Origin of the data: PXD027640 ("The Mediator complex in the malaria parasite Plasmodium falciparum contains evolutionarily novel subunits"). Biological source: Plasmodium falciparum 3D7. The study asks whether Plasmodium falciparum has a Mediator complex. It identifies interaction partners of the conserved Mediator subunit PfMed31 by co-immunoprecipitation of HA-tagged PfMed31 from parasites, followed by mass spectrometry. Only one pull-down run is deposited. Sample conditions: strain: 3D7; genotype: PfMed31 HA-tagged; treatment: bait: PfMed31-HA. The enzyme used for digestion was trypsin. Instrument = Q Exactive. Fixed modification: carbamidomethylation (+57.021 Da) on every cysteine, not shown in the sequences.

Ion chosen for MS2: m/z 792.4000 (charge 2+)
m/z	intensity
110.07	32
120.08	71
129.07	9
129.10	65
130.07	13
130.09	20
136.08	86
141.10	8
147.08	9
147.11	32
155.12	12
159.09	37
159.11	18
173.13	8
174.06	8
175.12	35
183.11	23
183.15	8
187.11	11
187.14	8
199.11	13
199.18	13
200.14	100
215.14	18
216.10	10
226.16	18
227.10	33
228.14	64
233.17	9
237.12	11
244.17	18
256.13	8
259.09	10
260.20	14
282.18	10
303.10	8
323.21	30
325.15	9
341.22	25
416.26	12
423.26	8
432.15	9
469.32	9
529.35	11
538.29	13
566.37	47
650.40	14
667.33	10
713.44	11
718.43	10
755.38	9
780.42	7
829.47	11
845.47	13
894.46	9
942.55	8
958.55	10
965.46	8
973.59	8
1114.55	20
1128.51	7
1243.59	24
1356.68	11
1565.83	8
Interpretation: NLIEGYNLEDYIK, 0.99
Calculated monoisotopic mass: 1582.7879 Da; Share of listed intensity explained: 43%; Bond coverage: 10 of 12; Protein: Uncharacterized protein (PF3D7_1147300, Q8IHP7); Taxon: Plasmodium falciparum; Precursor neutral mass: 1582.785 Da; Order taken from the database: N1-L2, G5-Y6
Identified fragments: 129.10 [y(1)-H2O], 130.09 [y(1)-NH3], 136.08 [imm Y], 147.11 [y(1)], 200.14 [a(2)], 228.14 [b(2)], 260.20 [y(2)], 323.21 [b(3)-H2O], 341.22 [b(3)], 423.26 [y(3)], 538.29 [y(4)], 667.33 [y(5)], 780.42 [y(6)], 894.46 [y(7)], 1114.55 [y(9)], 1243.59 [y(10)], 1356.68 [y(11)]